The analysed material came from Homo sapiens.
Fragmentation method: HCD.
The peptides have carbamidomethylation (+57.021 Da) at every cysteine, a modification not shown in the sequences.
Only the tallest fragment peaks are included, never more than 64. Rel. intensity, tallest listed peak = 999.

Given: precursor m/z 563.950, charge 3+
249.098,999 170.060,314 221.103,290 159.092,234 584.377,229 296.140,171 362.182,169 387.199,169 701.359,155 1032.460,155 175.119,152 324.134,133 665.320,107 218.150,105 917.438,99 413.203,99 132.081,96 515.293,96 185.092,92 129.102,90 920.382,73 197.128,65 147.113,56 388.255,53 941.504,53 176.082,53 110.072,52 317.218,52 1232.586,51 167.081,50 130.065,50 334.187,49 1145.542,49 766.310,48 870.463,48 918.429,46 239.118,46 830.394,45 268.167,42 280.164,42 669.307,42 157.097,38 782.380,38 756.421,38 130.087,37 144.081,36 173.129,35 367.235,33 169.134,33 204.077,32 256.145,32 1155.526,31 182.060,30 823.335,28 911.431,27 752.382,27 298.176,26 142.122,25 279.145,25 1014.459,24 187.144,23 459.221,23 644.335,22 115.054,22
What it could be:
#1 WPGPSSHANGDPVAVAK (99%)
Chemical formula: C75H112N22O23; Matched intensity: 19%; Protein match: Break repair meiotic recombinase recruitment factor 1 (BRME1, Q0VDD7); Taxon: Homo sapiens; Measured neutral mass: 1688.828 Da
Fragment ions: 110.07 imm H | 129.10 y(1)-H2O | 130.09 y(1)-NH3 | 147.11 y(1) | 159.09 imm W | 218.15 y(2) | 256.15 a(2) | 317.22 y(3) | 388.26 y(4) | 584.38 y(6) | 752.38 y(16)++ | 756.42 y(8) | 870.46 y(9) | 941.50 y(10)